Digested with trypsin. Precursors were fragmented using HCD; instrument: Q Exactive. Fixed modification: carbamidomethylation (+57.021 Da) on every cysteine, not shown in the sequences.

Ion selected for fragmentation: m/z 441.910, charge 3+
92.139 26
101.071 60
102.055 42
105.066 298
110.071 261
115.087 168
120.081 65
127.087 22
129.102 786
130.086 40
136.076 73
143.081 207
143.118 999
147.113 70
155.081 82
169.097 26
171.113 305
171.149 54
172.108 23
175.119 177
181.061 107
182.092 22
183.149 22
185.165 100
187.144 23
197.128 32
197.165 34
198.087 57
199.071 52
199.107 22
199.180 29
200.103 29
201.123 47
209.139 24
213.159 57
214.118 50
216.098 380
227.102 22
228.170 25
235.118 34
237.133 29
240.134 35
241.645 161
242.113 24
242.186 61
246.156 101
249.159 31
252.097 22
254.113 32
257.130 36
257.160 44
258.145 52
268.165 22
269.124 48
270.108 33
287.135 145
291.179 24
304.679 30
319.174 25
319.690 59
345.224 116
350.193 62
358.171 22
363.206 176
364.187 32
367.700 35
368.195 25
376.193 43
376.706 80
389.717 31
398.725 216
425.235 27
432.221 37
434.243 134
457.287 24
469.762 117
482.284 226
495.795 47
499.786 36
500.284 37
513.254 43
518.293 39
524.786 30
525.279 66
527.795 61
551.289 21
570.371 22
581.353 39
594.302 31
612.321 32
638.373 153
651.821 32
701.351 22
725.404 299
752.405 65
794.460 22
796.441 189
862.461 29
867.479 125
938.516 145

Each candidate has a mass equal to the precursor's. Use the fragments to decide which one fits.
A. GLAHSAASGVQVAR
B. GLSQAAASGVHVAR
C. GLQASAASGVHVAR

Chosen: B (GLSQAAASGVHVAR). b and y ions matched to peaks: 4 for A, 19 for B and 16 for C.

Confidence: 99%
Matched peaks:
- 175.12: y1
- 246.16: y2
- 345.22: y3
- 482.28: y4
- 241.65: y4 2+
- 581.35: y5
- 291.18: y5 2+
- 638.37: y6
- 319.69: y6 2+
- 725.40: y7
- 363.21: y7 2+
- 796.44: y8
- 398.73: y8 2+
- 867.48: y9
- 434.24: y9 2+
- 938.52: y10
- 469.76: y10 2+
- 171.11: b2
- 258.15: b3
- 389.72: y8-H2O 2+
- 425.24: y9-H2O 2+
- 524.79: y11-H2O 2+
- 525.28: y11-NH3 2+
- 240.13: b3-H2O
- 368.20: b4-H2O
- 143.12: a2
- 115.09: int(AA-CO)
- 143.08: int(AA)
- 172.11: int(QA-CO)
- 198.09: int(SQ-H2O)
- 200.10: int(QA)
- 201.12: int(LS)
- 209.14: int(VH-CO)
- 214.12: int(AAA)
- 216.10: int(SQ)
- 237.13: int(VH)
- 269.12: int(SQA-H2O)
- 287.14: int(SQA)
- 358.17: int(SQAA)
- 101.07: imm(Q)
- 110.07: imm(H)